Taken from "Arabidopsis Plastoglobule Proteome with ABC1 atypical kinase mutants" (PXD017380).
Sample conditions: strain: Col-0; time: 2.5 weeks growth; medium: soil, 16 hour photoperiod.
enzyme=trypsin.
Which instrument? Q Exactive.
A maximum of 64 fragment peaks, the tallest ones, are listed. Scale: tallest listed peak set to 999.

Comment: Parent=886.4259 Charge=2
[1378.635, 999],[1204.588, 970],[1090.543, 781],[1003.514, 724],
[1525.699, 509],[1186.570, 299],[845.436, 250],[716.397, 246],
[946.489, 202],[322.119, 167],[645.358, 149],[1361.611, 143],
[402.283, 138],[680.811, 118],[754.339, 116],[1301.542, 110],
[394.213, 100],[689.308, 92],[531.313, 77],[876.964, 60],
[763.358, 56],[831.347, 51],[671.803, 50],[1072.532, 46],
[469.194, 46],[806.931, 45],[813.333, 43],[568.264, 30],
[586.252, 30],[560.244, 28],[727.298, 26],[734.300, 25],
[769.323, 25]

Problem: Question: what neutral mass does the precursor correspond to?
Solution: Neutral mass = 2 × (m/z − 1.00728) = 1770.837 Da.

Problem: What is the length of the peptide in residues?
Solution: 16 residues long.

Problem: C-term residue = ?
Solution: Lysine, i.e. K.

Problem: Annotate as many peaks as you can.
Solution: b(3) (394.213), int FFC(+71.04) (469.194), y(5) (531.313), b(4) (568.264), y(6) (645.358), y(13)-H2O 2+ (680.811), y(7) (716.397), y(14)-H2O 2+ (754.339), y(14) 2+ (763.358), b(6) (769.323), y(8) (845.436), y(9) (946.489), y(10) (1003.514), y(11)-H2O (1072.532), y(11) (1090.543), y(12)-H2O (1186.570), y(12) (1204.588), y(13)-NH3 (1361.611), y(13) (1378.635), y(14) (1525.699)

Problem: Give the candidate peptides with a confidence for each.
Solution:
* VFFC(+71.04)NSGTEANEAAIK (probable, 90%)

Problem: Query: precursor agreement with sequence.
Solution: The computed m/z is 886.4196; the error is therefore +7.1 ppm.

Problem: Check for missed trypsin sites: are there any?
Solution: Count: 0.

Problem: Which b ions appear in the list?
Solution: b3, b4 and b6.

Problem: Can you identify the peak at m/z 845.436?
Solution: m/z 845.436 represents y(8), namely the last 8 residues (EANEAAIK), charge 1+.